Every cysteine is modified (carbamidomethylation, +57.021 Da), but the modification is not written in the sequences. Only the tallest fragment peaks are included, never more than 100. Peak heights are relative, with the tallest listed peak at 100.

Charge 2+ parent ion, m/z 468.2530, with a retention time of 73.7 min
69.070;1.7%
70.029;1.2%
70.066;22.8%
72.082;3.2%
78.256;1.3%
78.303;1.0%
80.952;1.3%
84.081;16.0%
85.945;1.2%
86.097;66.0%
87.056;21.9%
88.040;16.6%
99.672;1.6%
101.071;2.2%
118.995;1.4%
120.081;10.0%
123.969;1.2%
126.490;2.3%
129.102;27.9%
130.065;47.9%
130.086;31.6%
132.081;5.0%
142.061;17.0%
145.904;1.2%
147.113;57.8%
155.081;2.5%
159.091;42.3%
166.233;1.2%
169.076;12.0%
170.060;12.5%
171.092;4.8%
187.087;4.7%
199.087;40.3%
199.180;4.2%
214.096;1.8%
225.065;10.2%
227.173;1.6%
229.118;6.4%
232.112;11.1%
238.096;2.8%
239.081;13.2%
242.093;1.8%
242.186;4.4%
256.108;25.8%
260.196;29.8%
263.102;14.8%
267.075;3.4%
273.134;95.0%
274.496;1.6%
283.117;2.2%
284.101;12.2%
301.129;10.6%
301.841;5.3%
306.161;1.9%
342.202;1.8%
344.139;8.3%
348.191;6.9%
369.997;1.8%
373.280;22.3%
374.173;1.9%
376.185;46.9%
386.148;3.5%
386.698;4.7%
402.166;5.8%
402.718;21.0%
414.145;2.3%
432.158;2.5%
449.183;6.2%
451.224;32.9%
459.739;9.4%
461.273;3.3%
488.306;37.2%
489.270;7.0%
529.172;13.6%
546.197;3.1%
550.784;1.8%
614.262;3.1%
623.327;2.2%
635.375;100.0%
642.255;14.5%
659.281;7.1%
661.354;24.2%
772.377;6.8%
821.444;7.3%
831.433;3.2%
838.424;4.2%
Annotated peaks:
y1+	147.113
y2+	260.196
y3+	373.280
y4+	488.306
y5+	635.375
b2+	301.129
y1-H2O+	129.102
y1-NH3+	130.086
y2-H2O+	242.186
y6-NH3++	402.718
b2-H2O+	283.117
b2-NH3+	284.101
b4-NH3+	546.197
b5-NH3+	659.281
a1+	87.056
a2+	273.134
precursor-NH3++	459.739
internal LI-CO	199.180
internal LI	227.173
internal DL	229.118
internal FD	263.102
internal DLI	342.202
internal FDL	376.185
internal WFD	449.183
internal FDLI	489.270
imm. K-NH3	84.081
imm. L/I	86.097
imm. D	88.040
imm. F	120.081
imm. W	159.091
Candidate: NWFDLIK
Conf.: almost certain, 99%
Could also be: none close
PTMs: none | Theoretical neutral mass: 934.4913 Da | Precursor error: +0.2 ppm | Cleavages seen: 5 of 6 | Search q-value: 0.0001 | Protein's organism: Sordaria macrospora

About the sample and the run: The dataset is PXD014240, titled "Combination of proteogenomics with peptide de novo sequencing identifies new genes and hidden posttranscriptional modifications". The biological source of the sample is Sordaria macrospora. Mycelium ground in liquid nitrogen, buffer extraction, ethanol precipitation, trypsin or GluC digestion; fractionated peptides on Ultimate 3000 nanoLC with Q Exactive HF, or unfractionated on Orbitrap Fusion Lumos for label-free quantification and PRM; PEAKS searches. Recorded for this sample: strain: R19027 (wild type); genotype: wild type; genome: PRJNA391581; material: mycelium; time: 7 days; medium: BMM liquid medium; method: trypsin digestion, pH 8. The protein sample was treated with trypsin for digestion.